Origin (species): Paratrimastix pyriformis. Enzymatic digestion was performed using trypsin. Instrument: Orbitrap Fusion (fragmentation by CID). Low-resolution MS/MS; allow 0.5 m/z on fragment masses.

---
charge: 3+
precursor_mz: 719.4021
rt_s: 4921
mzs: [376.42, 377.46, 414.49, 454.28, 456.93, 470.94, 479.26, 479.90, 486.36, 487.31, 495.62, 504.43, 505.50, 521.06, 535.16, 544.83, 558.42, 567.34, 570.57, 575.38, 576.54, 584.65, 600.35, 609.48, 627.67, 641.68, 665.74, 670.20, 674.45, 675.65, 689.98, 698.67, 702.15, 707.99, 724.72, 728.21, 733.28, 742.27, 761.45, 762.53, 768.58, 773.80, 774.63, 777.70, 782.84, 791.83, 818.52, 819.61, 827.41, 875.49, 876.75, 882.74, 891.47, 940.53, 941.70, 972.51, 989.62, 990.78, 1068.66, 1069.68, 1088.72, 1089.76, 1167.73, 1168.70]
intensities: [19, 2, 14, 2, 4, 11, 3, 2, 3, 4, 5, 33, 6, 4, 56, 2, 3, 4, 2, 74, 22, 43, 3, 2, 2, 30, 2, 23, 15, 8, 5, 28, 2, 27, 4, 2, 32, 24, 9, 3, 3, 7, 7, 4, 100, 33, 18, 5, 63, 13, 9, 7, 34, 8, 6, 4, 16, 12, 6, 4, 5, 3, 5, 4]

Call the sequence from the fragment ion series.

A precursor at m/z 719.4021 with charge 3+ means a neutral mass of 2155.184 Da.

In the y series, reading runs from the C-terminus and begins at water plus a proton (19.018):
y1 376.42: +357.40 = K(+229.16)
y2 504.43: +128.01 = Q
y3 575.38: +70.95 = A
y4 674.45: +99.07 = V
y5 761.45: +87.00 = S
y6 818.52: +57.07 = G
y7 875.49: +56.97 = G
y8 989.62: +114.13 = N
y9 1088.72: +99.10 = V
From the end of the y ladder to the whole peptide (MH+): 1067.47 = a gap that this step does not resolve

For the b series, read from the N-terminus and start from a proton (1.007):
b2 454.28: +453.27 = maybe H + S, after taking off the terminal +229.16; order not shown
b3 567.34: +113.06 = L/I
b5 827.41: +260.07 = maybe E + M, or F + L/I, or L/I + M(+15.99), or P + Y; order not shown
b6 940.53: +113.12 = L/I
b7 1068.66: +128.13 = Q
b8 1167.73: +99.07 = V

Sequence with mass gaps: {453.27}L{260.07}LQVNGGSVAQK[+229.1629]. Any L could be I.

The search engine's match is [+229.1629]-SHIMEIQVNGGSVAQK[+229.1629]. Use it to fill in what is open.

453.27 = [+229.1629]-SH (calculated 453.254)
260.07 = ME (calculated 260.083)
The whole peptide comes to 2155.183 Da, against 2155.184 measured.

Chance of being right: 99%
Ions assigned:
376.42  y(1)
377.46  y(1) 13C
414.49  b(5)++
454.28  b(2)
470.94  b(6)++
504.43  y(2)
505.50  y(2) 13C
535.16  b(7)++
544.83  y(9)++
567.34  b(3)
575.38  y(3)
576.54  y(3) 13C
584.65  b(8)++
641.68  b(9)++
670.20  b(10)++
674.45  y(4)
675.65  y(4) 13C
698.67  b(11)++
742.27  b(12)++
761.45  y(5)
762.53  y(5) 13C
791.83  b(13)++
818.52  y(6)
819.61  y(6) 13C
827.41  b(5)
875.49  y(7)
940.53  b(6)
941.70  b(6) 13C
972.51  y(8)-NH3
989.62  y(8)
990.78  y(8) 13C
1068.66  b(7)
1069.68  b(7) 13C
1088.72  y(9)
1089.76  y(9) 13C
1167.73  b(8)
1168.70  b(8) 13C